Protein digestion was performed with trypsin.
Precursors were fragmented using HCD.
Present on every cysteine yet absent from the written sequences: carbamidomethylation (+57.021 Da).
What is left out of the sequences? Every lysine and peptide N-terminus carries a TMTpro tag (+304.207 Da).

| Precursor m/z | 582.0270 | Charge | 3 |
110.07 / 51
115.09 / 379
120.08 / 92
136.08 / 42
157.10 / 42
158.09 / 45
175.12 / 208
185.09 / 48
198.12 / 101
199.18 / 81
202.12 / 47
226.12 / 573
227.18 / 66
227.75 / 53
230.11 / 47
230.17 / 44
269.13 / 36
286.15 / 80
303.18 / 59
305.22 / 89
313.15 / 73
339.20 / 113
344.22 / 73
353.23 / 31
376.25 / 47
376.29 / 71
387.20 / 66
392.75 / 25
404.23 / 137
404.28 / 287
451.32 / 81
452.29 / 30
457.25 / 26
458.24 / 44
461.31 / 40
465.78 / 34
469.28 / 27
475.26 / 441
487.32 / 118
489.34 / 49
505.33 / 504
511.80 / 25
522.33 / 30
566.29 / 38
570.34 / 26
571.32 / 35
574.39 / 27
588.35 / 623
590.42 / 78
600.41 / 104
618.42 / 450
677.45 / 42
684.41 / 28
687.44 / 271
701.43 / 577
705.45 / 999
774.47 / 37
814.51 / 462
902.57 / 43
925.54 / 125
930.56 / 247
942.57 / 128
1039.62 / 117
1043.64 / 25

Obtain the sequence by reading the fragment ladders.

In neutral form, the 3+ precursor at m/z 582.0270 has a mass of 1743.059 Da.

The y ladder begins at 19.018 (water plus a proton) and is read from the C-terminus:
y1 175.12: +156.10 = R
y2 303.18: +128.06 = Q
y3 404.23: +101.05 = T
y4 475.26: +71.03 = A
y5 588.35: +113.09 = L/I
y6 701.43: +113.08 = L/I
y7 814.51: +113.08 = L/I
y8 942.57: +128.06 = Q
y9 1039.62: +97.05 = P
MH+ minus the last y ion: 704.45 = residues not identified by this step

b series from the N-terminal end, starting value H+ (1.007):
b1 404.28: +403.27 = V with the terminal +304.21
b2 505.33: +101.05 = T
b3 618.42: +113.09 = L/I
b4 705.45: +87.03 = S
b6 930.56: +225.11 = maybe P + Q; order not shown
b7 1043.64: +113.08 = L/I

With a calculated mass of 1743.058 Da, VTISPQLLLATQR is the matched peptide. The ladders do not distinguish L from I.

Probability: 0.99
Ions assigned: [(175.12, "y1"), (303.18, "y2"), (404.23, "y3"), (475.26, "y4"), (588.35, "y5"), (701.43, "y6"), (814.51, "y7"), (942.57, "y8"), (1039.62, "y9"), (404.28, "b1"), (505.33, "b2"), (618.42, "b3"), (705.45, "b4"), (930.56, "b6"), (1043.64, "b7"), (158.09, "y1-NH3"), (286.15, "y2-NH3"), (387.20, "y3-NH3"), (457.25, "y4-H2O"), (458.24, "y4-NH3"), (570.34, "y5-H2O"), (571.32, "y5-NH3"), (684.41, "y6-NH3"), (925.54, "y8-NH3"), (511.80, "y9-NH3++"), (487.32, "b2-H2O"), (600.41, "b3-H2O"), (687.44, "b4-H2O"), (376.29, "a1"), (590.42, "a3"), (677.45, "a4"), (902.57, "a6"), (157.10, "int SP-CO"), (185.09, "int SP"), (198.12, "int PQ-CO"), (199.18, "int LL-CO"), (202.12, "int TQ-CO"), (226.12, "int PQ"), (227.18, "int LL"), (230.11, "int TQ"), (313.15, "int SPQ"), (339.20, "int PQL"), (452.29, "int PQLL"), (305.22, "whole tag")]